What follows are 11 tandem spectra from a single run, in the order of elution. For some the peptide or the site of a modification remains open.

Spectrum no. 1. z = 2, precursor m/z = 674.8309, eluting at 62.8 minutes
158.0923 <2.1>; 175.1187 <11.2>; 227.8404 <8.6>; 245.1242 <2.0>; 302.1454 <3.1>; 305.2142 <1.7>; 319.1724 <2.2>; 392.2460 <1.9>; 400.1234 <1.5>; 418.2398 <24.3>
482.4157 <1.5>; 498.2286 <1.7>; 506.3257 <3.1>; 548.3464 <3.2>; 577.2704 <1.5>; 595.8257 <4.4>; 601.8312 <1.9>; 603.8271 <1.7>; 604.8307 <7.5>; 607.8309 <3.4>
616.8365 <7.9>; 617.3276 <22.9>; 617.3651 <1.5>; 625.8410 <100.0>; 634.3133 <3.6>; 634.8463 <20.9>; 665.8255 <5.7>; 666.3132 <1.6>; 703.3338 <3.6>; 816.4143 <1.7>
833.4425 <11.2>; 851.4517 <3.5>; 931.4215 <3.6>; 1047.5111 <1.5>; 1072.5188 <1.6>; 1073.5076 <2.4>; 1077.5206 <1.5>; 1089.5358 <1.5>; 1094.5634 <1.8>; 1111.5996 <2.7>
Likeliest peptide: [TMTpro]-SRS[Phospho]TDVGSR (almost certain)
Molecular formula: C44[13C]7H91N16[15N]2O22P
Mass error: +0.3 ppm
Measured neutral mass: 1347.647 Da
Fragment ions: 158.0923 (y1-NH3); 175.1187 (y1); 245.1242 (y2-NH3); 302.1454 (y3-NH3); 305.2142 (tag ion); 319.1724 (y3); 392.2460 (b1); 418.2398 (y4); 548.3464 (b2); 617.3651 (b3-H3PO4); 625.8410 (p-H3PO4 2+); 634.3133 (y6); 665.8255 (p-H2O 2+); 666.3132 (p-NH3 2+); 703.3338 (y7-H3PO4); 833.4425 (b5-H3PO4); 931.4215 (b5)

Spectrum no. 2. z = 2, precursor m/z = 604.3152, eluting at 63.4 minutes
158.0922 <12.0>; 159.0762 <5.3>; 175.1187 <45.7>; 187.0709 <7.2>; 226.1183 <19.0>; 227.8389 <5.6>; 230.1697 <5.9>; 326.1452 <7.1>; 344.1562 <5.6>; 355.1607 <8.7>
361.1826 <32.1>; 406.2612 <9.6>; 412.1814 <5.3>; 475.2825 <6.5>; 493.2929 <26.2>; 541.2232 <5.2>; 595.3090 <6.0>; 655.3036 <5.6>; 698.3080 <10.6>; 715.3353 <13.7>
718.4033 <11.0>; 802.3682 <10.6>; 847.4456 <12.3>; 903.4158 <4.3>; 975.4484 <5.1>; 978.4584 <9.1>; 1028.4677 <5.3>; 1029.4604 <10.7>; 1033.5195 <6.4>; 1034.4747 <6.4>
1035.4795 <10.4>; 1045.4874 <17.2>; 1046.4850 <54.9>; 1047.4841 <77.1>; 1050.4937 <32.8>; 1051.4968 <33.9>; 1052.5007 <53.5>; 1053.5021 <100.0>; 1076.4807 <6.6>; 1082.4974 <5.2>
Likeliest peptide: [TMTpro]-TSPQEGER (almost certain)
Molecular formula: C43[13C]7H83N13[15N]2O19
Mass error: -0.6 ppm
Measured neutral mass: 1206.616 Da
Fragment ions: 158.0922 (y1-NH3); 175.1187 (y1); 344.1562 (y3-NH3); 355.1607 (internal PQE); 361.1826 (y3); 406.2612 (b1); 412.1814 (internal PQEG); 475.2825 (b2-H2O); 493.2929 (b2); 541.2232 (internal PQEGE); 595.3090 (p-H2O 2+); 698.3080 (y6-NH3); 715.3353 (y6); 718.4033 (b4); 802.3682 (y7); 847.4456 (b5); 1033.5195 (b7)

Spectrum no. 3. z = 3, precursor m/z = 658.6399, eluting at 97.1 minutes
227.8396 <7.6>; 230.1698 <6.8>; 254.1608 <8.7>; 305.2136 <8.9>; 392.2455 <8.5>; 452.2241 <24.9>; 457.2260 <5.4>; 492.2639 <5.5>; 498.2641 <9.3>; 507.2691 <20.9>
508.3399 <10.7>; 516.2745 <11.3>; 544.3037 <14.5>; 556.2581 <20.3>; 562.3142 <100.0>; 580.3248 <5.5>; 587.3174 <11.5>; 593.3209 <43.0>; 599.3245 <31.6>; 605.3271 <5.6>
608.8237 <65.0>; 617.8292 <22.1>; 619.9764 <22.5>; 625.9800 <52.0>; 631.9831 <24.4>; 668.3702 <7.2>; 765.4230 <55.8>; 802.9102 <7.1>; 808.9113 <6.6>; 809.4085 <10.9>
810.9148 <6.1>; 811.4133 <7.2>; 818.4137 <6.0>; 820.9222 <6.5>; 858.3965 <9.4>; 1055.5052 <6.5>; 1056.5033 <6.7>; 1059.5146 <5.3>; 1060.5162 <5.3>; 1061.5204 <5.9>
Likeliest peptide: [TMTpro]-SST[Phospho]PRES[Phospho]PC[Carbamidomethyl]GK[TMTpro] (highly likely); else [TMTpro]-SS[Phospho]TPRES[Phospho]PC[Carbamidomethyl]GK[TMTpro] (less likely)
Same sequence; the site is what is uncertain.
Molecular formula: C63[13C]14H132N18[15N]4O31P2S
Mass error: +0.1 ppm
Measured neutral mass: 1972.898 Da
Fragment ions (best match): 254.1608 (internal PR); 305.2136 (tag ion); 392.2455 (b1); 457.2260 (b5 2+); 508.3399 (y2); 556.2581 (b7-H3PO4 2+); 562.3142 (b3-H3PO4); 608.8237 (y8-H3PO4 2+); 625.9800 (p-H3PO4 3+); 668.3702 (y3); 765.4230 (y4)

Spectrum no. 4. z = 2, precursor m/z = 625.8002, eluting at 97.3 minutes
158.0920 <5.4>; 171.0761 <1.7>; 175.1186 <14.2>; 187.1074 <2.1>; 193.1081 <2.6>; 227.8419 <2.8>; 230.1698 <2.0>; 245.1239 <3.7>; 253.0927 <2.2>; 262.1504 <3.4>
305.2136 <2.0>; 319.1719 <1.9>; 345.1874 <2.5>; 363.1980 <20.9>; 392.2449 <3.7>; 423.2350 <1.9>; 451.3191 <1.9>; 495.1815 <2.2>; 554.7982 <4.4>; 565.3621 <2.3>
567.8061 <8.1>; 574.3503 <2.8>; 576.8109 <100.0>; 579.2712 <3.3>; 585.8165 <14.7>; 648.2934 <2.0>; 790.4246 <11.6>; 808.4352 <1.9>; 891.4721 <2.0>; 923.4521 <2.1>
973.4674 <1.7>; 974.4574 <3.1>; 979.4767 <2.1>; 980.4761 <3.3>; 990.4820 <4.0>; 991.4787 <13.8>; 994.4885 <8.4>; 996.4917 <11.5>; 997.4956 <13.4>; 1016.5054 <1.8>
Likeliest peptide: [TMTpro]-SLS[Phospho]TDTSR (almost certain)
Molecular formula: C41[13C]7H85N12[15N]2O22P
Mass error: -1.4 ppm
Measured neutral mass: 1249.586 Da
Fragment ions: 158.0920 (y1-NH3); 175.1186 (y1); 245.1239 (y2-NH3); 262.1504 (y2); 305.2136 (tag ion); 345.1874 (y3-H2O); 363.1980 (y3); 392.2449 (b1); 574.3503 (b3-H3PO4); 576.8109 (p-H3PO4 2+); 579.2712 (y5); 648.2934 (y6-H3PO4); 790.4246 (b5-H3PO4); 891.4721 (b6-H3PO4)

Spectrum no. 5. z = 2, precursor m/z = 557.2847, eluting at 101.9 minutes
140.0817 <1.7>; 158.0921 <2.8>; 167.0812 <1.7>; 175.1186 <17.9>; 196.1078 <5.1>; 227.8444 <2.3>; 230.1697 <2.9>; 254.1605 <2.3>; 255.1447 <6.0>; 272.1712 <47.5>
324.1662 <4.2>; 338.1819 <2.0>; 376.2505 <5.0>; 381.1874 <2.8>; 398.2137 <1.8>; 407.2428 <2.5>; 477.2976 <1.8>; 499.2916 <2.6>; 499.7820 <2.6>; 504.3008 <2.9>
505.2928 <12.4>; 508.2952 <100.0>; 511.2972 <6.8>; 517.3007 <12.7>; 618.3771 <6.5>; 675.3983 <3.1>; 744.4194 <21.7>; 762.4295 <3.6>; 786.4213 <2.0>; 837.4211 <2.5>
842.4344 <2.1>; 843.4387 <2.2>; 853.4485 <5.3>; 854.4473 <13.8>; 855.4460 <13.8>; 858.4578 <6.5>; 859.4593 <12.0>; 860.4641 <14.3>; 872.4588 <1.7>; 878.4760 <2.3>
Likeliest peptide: [TMTpro]-AELGS[Phospho]PR (almost certain)
Molecular formula: C38[13C]7H78N11[15N]2O17P
Mass error: -0.3 ppm
Measured neutral mass: 1112.555 Da
Fragment ions: 158.0921 (y1-NH3); 175.1186 (y1); 254.1605 (y2-H2O); 255.1447 (y2-NH3); 272.1712 (y2); 376.2505 (b1); 398.2137 (y4-H3PO4); 477.2976 (a2); 505.2928 (b2); 508.2952 (p-H3PO4 2+); 511.2972 (y5-H3PO4); 618.3771 (b3); 675.3983 (b4); 744.4194 (b5-H3PO4)

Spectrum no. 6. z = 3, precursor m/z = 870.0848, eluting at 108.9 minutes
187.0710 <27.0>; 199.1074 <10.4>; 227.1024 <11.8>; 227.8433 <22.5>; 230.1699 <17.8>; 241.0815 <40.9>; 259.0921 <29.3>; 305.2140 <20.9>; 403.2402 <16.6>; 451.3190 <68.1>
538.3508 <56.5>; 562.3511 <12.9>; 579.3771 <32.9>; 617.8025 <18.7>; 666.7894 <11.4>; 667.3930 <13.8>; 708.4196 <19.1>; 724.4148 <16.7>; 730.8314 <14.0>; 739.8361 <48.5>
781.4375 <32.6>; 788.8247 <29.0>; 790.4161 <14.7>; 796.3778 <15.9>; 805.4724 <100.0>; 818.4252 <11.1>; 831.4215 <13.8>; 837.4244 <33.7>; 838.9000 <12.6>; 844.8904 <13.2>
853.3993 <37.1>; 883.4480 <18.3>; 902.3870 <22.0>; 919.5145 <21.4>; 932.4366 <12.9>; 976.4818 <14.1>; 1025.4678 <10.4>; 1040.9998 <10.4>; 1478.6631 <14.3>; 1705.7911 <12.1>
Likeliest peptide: [TMTpro]-GRTSS[Phospho]TNEDEDLNPEQK[TMTpro] (less likely); else [TMTpro]-GRTS[Phospho]STNEDEDLNPEQK[TMTpro] (less likely); else [TMTpro]-GRTSST[Phospho]NEDEDLNPEQK[TMTpro] (less likely); else [TMTpro]-GRT[Phospho]SSTNEDEDLNPEQK[TMTpro] (less likely)
Same sequence; the site is what is uncertain.
Measured neutral mass: 2607.233 Da
Fragment ions (best match): 199.1074 (internal PE-CO); 227.1024 (internal PE); 305.2140 (tag ion); 403.2402 (y4 2+); 451.3190 (y1); 562.3511 (y2-NH3); 579.3771 (y2); 617.8025 (b9-H3PO4 2+); 666.7894 (b9 2+); 708.4196 (y3); 739.8361 (b11-H3PO4 2+); 788.8247 (b11 2+); 796.3778 (b12-H3PO4 2+); 805.4724 (y4); 837.4244 (p-H3PO4 3+); 853.3993 (b13-H3PO4 2+); 902.3870 (b13 2+); 919.5145 (y5); 1478.6631 (b11-H3PO4); 1705.7911 (b13-H3PO4)

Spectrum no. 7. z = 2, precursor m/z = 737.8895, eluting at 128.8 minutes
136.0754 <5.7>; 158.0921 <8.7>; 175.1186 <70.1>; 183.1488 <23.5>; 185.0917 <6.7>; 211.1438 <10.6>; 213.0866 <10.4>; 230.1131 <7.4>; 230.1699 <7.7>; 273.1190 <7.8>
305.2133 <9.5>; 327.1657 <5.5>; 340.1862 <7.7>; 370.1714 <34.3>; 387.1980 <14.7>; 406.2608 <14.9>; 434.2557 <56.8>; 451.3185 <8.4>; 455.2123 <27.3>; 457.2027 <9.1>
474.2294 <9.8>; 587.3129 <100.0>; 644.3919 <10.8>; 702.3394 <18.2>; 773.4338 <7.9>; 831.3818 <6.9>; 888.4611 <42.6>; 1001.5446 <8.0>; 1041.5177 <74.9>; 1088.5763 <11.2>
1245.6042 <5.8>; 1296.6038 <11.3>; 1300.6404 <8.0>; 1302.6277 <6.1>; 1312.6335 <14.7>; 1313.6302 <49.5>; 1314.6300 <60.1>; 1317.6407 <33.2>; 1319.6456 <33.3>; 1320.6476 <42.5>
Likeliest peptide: [TMTpro]-EPIEDLSPDR (almost certain)
Molecular formula: C57[13C]7H104N14[15N]2O23
Mass error: +0.6 ppm
Measured neutral mass: 1473.764 Da
Fragment ions: 158.0921 (y1-NH3); 175.1186 (y1); 183.1488 (internal PI-CO); 185.0917 (internal SP); 211.1438 (internal PI); 213.0866 (internal PD); 273.1190 (y2-NH3); 305.2133 (tag ion); 340.1862 (internal PIE); 370.1714 (y3-NH3); 387.1980 (y3); 406.2608 (a1); 434.2557 (b1); 455.2123 (internal PIED); 457.2027 (y4-NH3); 474.2294 (y4); 587.3129 (y5); 644.3919 (b3); 702.3394 (y6); 773.4338 (b4); 831.3818 (y7); 888.4611 (b5); 1001.5446 (b6); 1041.5177 (y9); 1088.5763 (b7)

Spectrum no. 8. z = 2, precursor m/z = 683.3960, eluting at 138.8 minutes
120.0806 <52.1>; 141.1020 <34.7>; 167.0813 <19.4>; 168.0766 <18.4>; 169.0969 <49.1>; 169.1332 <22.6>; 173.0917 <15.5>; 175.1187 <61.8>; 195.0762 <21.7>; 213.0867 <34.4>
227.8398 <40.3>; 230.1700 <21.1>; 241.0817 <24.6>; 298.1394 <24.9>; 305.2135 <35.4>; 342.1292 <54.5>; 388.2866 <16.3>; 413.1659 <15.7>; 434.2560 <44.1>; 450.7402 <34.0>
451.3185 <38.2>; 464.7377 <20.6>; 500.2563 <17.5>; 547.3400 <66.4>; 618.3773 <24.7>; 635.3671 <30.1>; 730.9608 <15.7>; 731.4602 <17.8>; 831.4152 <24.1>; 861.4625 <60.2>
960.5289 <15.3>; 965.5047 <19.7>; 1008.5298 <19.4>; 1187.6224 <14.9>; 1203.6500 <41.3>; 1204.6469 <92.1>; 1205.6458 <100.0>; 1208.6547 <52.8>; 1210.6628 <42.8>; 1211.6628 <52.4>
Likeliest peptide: [TMTpro]-TTQIGC[Carbamidomethyl]LLR (highly likely)
Molecular formula: C52[13C]7H105N15[15N]2O17S
Mass error: +0.3 ppm
Measured neutral mass: 1364.777 Da
Fragment ions: 175.1187 (y1); 305.2135 (tag ion); 635.3671 (b3); 960.5289 (y8); 965.5047 (b6)

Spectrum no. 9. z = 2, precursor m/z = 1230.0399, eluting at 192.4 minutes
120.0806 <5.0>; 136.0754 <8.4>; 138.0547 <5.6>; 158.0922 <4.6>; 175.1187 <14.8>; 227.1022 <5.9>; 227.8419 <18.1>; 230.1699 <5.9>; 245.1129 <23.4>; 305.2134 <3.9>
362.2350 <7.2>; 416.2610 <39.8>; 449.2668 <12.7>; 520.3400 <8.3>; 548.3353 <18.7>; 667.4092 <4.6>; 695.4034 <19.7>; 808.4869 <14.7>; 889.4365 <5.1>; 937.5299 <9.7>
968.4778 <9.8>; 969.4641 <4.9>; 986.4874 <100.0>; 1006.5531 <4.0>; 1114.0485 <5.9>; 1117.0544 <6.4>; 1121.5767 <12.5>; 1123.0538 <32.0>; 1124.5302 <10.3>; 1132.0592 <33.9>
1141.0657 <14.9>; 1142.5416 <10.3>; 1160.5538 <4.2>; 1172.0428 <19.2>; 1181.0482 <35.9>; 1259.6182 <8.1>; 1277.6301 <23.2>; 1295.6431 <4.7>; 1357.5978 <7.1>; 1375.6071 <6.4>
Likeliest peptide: [TMTpro]-GSVFLES[Phospho]DSS[Phospho]PPSSSDAGLR (highly likely); else [TMTpro]-GSVFLES[Phospho]DS[Phospho]SPPSSSDAGLR (less likely)
Same sequence; the site is what is uncertain.
Molecular formula: C91[13C]7H158N24[15N]2O43P2
Mass error: +1.0 ppm
Measured neutral mass: 2458.065 Da
Fragment ions (best match): 120.0806 (F immonium); 158.0922 (y1-NH3); 175.1187 (y1); 305.2134 (tag ion); 362.2350 (b1); 416.2610 (y4); 449.2668 (b2); 520.3400 (a3); 548.3353 (b3); 667.4092 (a4); 695.4034 (b4); 808.4869 (b5); 889.4365 (y9); 937.5299 (b6); 968.4778 (y10-H2O); 969.4641 (y10-NH3); 986.4874 (y10); 1006.5531 (b7-H3PO4); 1121.5767 (b8-H3PO4); 1142.5416 (y12-H3PO4); 1181.0482 (p-H3PO4 2+); 1375.6071 (b10-H3PO4)

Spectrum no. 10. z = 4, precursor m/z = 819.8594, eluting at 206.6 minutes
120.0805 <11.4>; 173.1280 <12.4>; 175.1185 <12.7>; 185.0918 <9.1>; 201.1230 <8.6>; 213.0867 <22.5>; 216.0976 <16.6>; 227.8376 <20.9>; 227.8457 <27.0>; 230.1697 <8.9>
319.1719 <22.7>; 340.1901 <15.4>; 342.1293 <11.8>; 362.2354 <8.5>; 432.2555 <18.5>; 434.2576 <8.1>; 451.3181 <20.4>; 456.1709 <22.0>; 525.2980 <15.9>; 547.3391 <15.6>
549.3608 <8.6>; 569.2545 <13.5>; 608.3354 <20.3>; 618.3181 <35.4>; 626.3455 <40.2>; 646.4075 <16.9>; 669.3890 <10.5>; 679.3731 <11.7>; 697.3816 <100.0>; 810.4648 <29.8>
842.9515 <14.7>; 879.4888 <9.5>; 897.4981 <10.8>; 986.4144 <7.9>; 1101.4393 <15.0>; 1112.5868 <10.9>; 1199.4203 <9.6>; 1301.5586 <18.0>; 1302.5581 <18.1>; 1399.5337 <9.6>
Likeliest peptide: [TMTpro]-GYTALSQSPDENLVSLDS[Phospho]DS[Phospho]DGELGSR (highly likely); else [TMTpro]-GYTALSQSPDENLVS[Phospho]LDSDS[Phospho]DGELGSR (less likely); else [TMTpro]-GYTALSQSPDENLVS[Phospho]LDS[Phospho]DSDGELGSR (less likely)
Same sequence; the site is what is uncertain.
Molecular formula: C123[13C]7H209N33[15N]2O59P2
Mass error: +0.1 ppm
Measured neutral mass: 3275.408 Da
Fragment ions (best match): 173.1280 (internal LS-CO); 175.1185 (y1); 185.0918 (internal SP); 201.1230 (internal LS); 213.0867 (internal PD); 216.0976 (internal SQ); 319.1719 (y3); 342.1293 (internal PDE); 362.2354 (b1); 432.2555 (y4); 456.1709 (internal PDEN); 525.2980 (b2); 569.2545 (internal PDENL); 608.3354 (b3-H2O); 618.3181 (y6); 626.3455 (b3); 669.3890 (a4); 679.3731 (b4-H2O); 697.3816 (b4); 810.4648 (b5); 879.4888 (b6-H2O); 897.4981 (b6); 1112.5868 (b8); 1199.4203 (y11-H3PO4); 1399.5337 (y13-H3PO4)

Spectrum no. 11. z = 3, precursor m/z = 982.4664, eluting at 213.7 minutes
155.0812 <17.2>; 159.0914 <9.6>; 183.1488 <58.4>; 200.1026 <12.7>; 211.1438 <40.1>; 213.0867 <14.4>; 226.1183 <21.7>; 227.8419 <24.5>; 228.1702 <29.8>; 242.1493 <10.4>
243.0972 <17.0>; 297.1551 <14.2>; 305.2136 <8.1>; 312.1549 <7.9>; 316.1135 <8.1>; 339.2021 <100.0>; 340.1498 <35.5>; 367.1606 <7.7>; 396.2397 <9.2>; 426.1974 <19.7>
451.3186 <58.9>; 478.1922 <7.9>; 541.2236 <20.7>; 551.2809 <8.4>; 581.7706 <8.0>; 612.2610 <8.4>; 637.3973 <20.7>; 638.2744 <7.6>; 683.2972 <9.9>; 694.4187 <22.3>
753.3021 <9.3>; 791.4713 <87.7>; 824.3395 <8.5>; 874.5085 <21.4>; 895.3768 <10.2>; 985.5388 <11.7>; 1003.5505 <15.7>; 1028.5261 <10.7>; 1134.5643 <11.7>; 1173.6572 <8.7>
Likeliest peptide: [Acetyl]-AEPLQPDPGAAEDAAAQAVET[Phospho]PGWK[TMTpro] (highly likely)
Molecular formula: C120[13C]7H195N30[15N]2O46P
Mass error: -1.4 ppm
Measured neutral mass: 2944.377 Da
Fragment ions: 155.0812 (internal PG); 159.0914 (W immonium); 183.1488 (internal PL-CO); 200.1026 (internal AQ); 211.1438 (internal PL); 213.0867 (internal PD); 226.1183 (internal QP); 242.1493 (internal LQ); 243.0972 (b2); 297.1551 (internal PGAA); 305.2136 (tag ion); 312.1549 (a3); 316.1135 (internal AED); 339.2021 (y3-NH3 2+); 340.1498 (b3); 367.1606 (internal PDPG); 396.2397 (y4 2+); 426.1974 (internal PGAAE); 451.3186 (y1); 541.2236 (internal PGAAED); 551.2809 (internal PLQPD); 637.3973 (y2); 694.4187 (y3); 791.4713 (y4); 874.5085 (y5-H3PO4); 1003.5505 (y6-H3PO4); 1173.6572 (y8-H3PO4)

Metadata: The sample comes from Homo sapiens. Sample details: method: TMTpro 18-plex, Orbitrap HCD MS2. Cleavage enzyme: trypsin. Fragmentation: HCD.